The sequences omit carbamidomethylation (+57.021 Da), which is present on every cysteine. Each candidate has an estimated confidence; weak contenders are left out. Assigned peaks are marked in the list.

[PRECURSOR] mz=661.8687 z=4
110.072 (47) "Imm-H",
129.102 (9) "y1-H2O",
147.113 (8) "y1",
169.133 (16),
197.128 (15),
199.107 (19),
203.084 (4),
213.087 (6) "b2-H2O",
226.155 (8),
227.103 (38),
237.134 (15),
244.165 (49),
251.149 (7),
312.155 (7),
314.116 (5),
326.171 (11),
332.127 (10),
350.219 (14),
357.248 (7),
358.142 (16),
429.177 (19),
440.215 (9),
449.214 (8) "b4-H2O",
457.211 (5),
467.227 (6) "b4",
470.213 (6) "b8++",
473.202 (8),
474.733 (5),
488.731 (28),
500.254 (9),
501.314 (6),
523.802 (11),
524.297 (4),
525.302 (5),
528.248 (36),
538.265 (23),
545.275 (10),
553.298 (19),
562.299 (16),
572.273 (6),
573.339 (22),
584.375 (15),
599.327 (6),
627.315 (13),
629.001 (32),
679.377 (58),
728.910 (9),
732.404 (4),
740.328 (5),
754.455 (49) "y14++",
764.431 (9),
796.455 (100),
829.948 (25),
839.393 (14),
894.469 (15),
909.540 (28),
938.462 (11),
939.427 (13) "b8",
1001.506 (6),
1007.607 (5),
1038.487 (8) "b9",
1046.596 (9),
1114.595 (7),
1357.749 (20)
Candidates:
#1 TEHVPPYDVVPSMRPIILVGPSLK, 60%
Measured neutral mass: 2643.446 Da

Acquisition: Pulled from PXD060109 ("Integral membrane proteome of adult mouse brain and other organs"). Organism of origin: Mus musculus. Membrane preparations extracted with 100 mM Na2CO3 pH 11, pellets solubilized in ComplexioLyte91, short SDS-PAGE, in-gel tryptic digestion; nanoLC C18 reversed-phase, LTQ Orbitrap XL (also Q Exactive HF-X), label-free quantification. Digestion: trypsin.